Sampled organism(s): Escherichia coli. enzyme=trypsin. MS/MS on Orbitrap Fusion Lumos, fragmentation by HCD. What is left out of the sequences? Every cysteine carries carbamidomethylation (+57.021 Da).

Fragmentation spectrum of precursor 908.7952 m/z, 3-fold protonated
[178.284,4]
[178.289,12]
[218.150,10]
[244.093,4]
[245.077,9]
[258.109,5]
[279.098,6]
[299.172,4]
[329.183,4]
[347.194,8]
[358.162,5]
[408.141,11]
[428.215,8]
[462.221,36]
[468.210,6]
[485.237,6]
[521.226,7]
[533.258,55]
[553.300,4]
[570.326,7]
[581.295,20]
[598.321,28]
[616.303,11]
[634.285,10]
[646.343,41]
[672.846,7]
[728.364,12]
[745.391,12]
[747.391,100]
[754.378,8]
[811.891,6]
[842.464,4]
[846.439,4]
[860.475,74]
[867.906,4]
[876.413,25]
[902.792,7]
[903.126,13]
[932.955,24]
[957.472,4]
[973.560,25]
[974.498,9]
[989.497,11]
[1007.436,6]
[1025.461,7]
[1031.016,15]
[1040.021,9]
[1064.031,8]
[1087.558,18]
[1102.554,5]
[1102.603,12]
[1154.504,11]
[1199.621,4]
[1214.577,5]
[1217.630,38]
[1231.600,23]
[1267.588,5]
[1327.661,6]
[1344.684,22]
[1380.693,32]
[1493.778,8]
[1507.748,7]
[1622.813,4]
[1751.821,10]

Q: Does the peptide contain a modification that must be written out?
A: Negative.

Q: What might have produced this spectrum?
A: LANEGIFTQQELYDELLTLADEAK
Chance of being right: 0.99

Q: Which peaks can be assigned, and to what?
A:
m/z 218.150: y2
m/z 244.093: internal-NE
m/z 245.077: internal-DE
m/z 258.109: internal-QE
m/z 279.098: internal-YD
m/z 299.172: b3
m/z 329.183: y3-H2O
m/z 347.194: y3
m/z 358.162: internal-DEL
m/z 408.141: internal-YDE
m/z 428.215: b4
m/z 462.221: y4
m/z 468.210: b5-NH3
m/z 485.237: b5
m/z 521.226: internal-ELYD
m/z 533.258: y5
m/z 570.326: a6
m/z 581.295: b6-NH3
m/z 598.321: b6
m/z 646.343: y6
m/z 728.364: b7-NH3
m/z 745.391: b7
m/z 747.391: y7
m/z 842.464: y8-H2O
m/z 846.439: b8
m/z 860.475: y8
m/z 902.792: precursor-H2O^3
m/z 903.126: precursor-NH3^3
m/z 957.472: b9-NH3
m/z 973.560: y9
m/z 974.498: b9
m/z 1064.031: y18^2
m/z 1102.554: b10
m/z 1102.603: y10
m/z 1199.621: y11-H2O
m/z 1214.577: b11-NH3
m/z 1217.630: y11
m/z 1231.600: b11
m/z 1327.661: b12-NH3
m/z 1344.684: b12
m/z 1380.693: y12
m/z 1493.778: y13
m/z 1507.748: b13
m/z 1622.813: y14
m/z 1751.821: b15

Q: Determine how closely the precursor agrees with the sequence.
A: Theory gives m/z 908.7920; the error is then +3.5 ppm.

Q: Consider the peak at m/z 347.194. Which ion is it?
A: That's y3 at m/z 347.194, in other words the last 3 residues (EAK), charge 1+.